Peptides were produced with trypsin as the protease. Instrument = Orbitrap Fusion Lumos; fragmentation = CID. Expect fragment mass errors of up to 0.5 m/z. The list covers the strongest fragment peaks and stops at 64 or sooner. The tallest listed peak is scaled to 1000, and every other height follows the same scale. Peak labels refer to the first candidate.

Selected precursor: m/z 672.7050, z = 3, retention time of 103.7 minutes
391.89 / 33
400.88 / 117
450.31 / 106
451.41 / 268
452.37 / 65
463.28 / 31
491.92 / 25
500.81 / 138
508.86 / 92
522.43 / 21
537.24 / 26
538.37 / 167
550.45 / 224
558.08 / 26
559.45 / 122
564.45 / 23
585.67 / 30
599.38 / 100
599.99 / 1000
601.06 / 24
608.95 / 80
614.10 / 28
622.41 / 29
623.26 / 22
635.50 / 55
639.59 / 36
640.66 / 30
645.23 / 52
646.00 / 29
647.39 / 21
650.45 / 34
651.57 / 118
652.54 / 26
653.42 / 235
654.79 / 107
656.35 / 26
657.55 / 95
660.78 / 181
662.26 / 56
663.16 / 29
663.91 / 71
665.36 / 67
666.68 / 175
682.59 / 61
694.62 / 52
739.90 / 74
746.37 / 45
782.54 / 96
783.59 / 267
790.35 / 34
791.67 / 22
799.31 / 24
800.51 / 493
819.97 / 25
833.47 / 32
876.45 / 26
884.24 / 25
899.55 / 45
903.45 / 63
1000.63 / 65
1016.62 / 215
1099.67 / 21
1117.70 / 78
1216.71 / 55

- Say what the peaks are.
  599.99: b(8)-H2O++ | 800.51: y(4)+ | 451.41: y(1)+ | 783.59: b(11)++ | 653.42: y(3)+ | 550.45: b(7)-H2O++ | 1016.62: b(6)+ | 666.68: parent-H2O+++ | 538.37: y(2)+ | 500.81: y(6)++ | 559.45: b(7)++ | 400.88: y(4)++ | 450.31: y(5)++ | 782.54: y(4)-H2O+ | 508.86: b(6)++ | 608.95: b(8)++ | 1117.70: b(7)+ | 739.90: b(10)++ | 452.37: y(1)+ isotope | 1000.63: y(6)+ | 903.45: b(5)+ | 1216.71: b(8)+ | 635.50: y(3)-H2O+ | 899.55: y(5)+ | 614.10: y(8)++ | 647.39: a(3)+ | 1099.67: b(7)-H2O+

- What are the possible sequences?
  * (tmtpro)-PLC(cam)DLLTVM(ox)DSK(tmtpro) (high)

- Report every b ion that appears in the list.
  b5, b6, b7, b8, b10 and b11.

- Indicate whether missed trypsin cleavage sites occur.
  Count: 0.

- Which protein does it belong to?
  Importin subunit alpha-5 (KPNA1, P52294), residues 427 to 438; the same sequence is also encoded elsewhere (other genes: 2).

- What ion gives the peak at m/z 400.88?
  The peak at m/z 400.88 is y(4)++: the last 4 residues (MDSK), charge 2+.